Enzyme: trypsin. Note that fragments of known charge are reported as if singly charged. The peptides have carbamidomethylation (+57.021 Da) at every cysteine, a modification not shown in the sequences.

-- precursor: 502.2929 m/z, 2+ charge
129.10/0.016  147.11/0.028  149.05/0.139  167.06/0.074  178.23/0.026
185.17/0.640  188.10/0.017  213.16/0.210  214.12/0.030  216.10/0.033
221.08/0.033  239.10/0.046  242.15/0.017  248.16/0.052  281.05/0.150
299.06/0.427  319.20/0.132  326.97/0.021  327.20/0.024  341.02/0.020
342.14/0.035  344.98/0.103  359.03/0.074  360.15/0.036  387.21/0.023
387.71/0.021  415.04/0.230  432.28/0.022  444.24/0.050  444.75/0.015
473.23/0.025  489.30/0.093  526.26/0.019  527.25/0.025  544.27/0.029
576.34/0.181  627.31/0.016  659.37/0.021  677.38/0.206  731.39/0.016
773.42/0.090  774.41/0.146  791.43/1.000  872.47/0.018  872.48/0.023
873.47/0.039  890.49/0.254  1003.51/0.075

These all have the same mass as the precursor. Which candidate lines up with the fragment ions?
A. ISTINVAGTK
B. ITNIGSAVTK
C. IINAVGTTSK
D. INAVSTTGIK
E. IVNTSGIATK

IVNTSGIATK, candidate E. Matched b and y ions stand at 3 for A, 3 for B, 2 for C, 2 for D and 11 for E.

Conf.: very strong
Ions assigned:
* 129.10 = y1-H2O+
* 147.11 = y1+
* 185.17 = a2+
* 188.10 = int. NT-CO
* 213.16 = b2+
* 214.12 = int. VN
* 216.10 = int. NT
* 242.15 = int. GIA
* 248.16 = y2+
* 319.20 = y3+
* 327.20 = b3+
* 360.15 = int. NTSG
* 387.21 = y8-H2O++
* 387.71 = y8-NH3++
* 432.28 = y4+
* 489.30 = y5+
* 576.34 = y6+
* 659.37 = y7-H2O+
* 677.38 = y7+
* 773.42 = y8-H2O+
* 774.41 = y8-NH3+
* 791.43 = y8+
* 872.48 = y9-H2O+
* 873.47 = y9-NH3+
* 890.49 = y9+